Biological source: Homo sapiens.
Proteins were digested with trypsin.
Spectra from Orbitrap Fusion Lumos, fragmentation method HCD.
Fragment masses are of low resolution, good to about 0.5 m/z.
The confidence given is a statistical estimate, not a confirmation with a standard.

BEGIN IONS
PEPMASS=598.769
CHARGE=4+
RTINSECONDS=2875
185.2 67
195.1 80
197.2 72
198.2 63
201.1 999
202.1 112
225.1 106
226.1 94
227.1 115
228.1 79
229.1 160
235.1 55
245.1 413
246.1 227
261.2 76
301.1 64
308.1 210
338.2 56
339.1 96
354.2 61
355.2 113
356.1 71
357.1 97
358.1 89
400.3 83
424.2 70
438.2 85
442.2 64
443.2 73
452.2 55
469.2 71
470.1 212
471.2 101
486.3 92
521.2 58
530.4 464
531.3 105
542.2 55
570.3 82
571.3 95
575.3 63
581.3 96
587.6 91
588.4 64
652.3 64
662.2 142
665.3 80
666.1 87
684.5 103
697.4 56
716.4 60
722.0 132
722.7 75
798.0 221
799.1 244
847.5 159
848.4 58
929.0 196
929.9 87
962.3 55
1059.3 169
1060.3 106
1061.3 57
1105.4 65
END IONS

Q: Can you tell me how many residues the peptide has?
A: 20 residues.

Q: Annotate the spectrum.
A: 201.1: a2; 530.4: y8++; 799.1: y6; 929.0: y15++; 1059.3: y8; 229.1: b2; 847.5: y14++; 662.2: y5; 722.0: y18+++; 1060.3: y8 13C; 684.5: y17+++; 587.6: y9++; 438.2: y3; 665.3: y16+++; 575.3: y4; 962.3: y7

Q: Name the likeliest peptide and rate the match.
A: DILGHYVGSFEDPYHSHC[Carbamidomethyl]MK (99%)

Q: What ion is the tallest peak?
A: The ion observed at m/z 201.1 is a2. It represents the first 2 residues (DI), charge 1+, minus CO.

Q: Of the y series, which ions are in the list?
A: y3, y4, y5, y6, y7, y8, y9, y14, y15, y16, y17 and y18.